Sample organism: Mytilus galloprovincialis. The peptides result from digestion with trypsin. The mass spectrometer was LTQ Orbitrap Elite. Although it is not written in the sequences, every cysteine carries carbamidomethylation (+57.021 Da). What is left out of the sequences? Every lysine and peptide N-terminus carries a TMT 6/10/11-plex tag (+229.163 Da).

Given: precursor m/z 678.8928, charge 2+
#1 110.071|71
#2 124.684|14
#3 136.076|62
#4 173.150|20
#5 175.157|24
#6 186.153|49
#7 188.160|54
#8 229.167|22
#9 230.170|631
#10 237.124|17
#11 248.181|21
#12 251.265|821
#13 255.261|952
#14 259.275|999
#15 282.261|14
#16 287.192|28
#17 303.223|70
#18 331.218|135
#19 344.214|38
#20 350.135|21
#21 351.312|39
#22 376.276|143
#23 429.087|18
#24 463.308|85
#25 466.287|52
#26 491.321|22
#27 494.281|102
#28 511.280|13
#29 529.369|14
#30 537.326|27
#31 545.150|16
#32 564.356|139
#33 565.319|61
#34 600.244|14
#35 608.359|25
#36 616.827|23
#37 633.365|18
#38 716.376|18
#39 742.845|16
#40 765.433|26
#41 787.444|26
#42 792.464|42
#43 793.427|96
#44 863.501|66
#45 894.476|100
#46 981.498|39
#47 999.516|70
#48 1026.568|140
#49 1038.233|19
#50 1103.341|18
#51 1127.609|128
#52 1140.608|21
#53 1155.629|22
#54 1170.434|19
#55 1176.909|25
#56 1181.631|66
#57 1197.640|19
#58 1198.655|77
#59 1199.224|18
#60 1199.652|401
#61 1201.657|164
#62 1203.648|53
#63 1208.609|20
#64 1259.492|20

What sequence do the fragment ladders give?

Precursor m/z = 678.8928, charge = 2+, neutral mass = 1355.771 Da.

From a start of water plus a proton (19.018), the y ions read from the C-terminal end:
y1 376.276: +357.258 = K(+229.16)
y2 463.308: +87.032 = S
y3 564.356: +101.048 = T
y5 792.464: +228.108 = possibly D + L/I, or E + V, or M + P
y6 863.501: +71.037 = A
y7 1026.568: +163.067 = Y
Step from the last y ion to MH+: 330.21 = T with the terminal +229.16

Here is the b series, read from the N-terminus and starting from a proton (1.007):
b1 331.218: +330.211 = T with the terminal +229.16
b2 494.281: +163.063 = Y
b3 565.319: +71.038 = A
b5 793.427: +228.108 = possibly D + L/I, or E + V, or M + P
b6 894.476: +101.049 = T
Delta mass, final b ion to full peptide (MH+ minus water): 444.29 = possibly K(+229.16) + S

From these steps alone: TYA{228.108}TSK.

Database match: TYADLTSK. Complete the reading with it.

228.108 = DL (calculated 228.111)
Calculated mass 1355.770 Da; observed 1355.771 Da.

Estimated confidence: very strong, 99%
Fragment ions: 136.08 immonium Y; 230.17 tag ion; 303.22 a1; 331.22 b1; 350.14 YAD internal; 376.28 y1; 463.31 y2; 466.29 a2; 494.28 b2; 537.33 a3; 564.36 y3; 565.32 b3; 765.43 a5; 792.46 y5; 793.43 b5; 863.50 y6; 894.48 b6; 1026.57 y7